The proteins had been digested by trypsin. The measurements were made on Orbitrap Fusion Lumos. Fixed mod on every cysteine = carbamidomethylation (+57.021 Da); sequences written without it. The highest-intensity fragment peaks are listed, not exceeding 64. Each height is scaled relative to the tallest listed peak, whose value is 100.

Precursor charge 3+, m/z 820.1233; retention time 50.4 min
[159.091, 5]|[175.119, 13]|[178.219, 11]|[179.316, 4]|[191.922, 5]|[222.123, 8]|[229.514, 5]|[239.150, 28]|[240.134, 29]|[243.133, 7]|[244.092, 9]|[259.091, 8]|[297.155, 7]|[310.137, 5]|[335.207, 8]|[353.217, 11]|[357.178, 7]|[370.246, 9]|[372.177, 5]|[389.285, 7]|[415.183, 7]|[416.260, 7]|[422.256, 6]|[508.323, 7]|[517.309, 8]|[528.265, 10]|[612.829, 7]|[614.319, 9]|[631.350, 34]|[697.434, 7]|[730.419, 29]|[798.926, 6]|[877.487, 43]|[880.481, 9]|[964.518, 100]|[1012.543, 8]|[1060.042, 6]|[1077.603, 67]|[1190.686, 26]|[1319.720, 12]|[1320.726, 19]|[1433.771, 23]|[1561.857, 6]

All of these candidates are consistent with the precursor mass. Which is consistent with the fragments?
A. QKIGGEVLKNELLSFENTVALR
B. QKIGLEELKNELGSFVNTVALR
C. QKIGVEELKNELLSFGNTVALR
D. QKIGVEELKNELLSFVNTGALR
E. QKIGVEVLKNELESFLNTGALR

Answer: D
Matched b and y fragment ions: 2 for A, 2 for B, 10 for C, 13 for D and 5 for E.

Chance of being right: 99%
Labelled peaks:
y1 175.119
b2-H2O 239.150
b2-NH3 240.134
internal EL 243.133
internal NE 244.092
internal EE 259.091
b3-NH3 353.217
internal NEL 357.178
b3 370.246
internal EEL 372.177
internal GVEE 415.183
y4 416.260
b5-H2O 508.323
y5 517.309
y6-NH3 614.319
y6 631.350
y7 730.419
y8 877.487
b8-NH3 880.481
y9 964.518
y10 1077.603
y11 1190.686
y12 1319.720
y12 13C 1320.726
y13 1433.771
y14 1561.857